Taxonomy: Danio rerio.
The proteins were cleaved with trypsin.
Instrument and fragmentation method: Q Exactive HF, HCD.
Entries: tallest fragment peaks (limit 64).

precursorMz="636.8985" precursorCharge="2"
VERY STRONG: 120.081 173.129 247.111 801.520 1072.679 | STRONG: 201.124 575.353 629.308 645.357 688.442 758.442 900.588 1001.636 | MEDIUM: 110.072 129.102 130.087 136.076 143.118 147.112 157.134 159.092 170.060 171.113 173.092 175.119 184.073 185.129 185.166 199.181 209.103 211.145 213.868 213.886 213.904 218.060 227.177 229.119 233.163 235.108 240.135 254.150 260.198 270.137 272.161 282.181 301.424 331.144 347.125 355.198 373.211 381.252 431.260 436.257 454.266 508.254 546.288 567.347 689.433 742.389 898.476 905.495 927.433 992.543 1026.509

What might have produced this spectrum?
TVATVLLSTLVR - 99%

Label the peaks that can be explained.
143.12 is internal VA-CO, 171.11 is internal VA, 173.09 is internal AT, 173.13 is a2, 175.12 is y1, 199.18 is internal LL-CO, 201.12 is b2, 227.18 is internal LL, 254.15 is b3-H2O, 272.16 is b3, 355.20 is b4-H2O, 373.21 is b4, 454.27 is b5-H2O, 567.35 is b6-H2O, 575.35 is y5, 688.44 is y6, 801.52 is y7, 900.59 is y8, 1001.64 is y9, 1072.68 is y10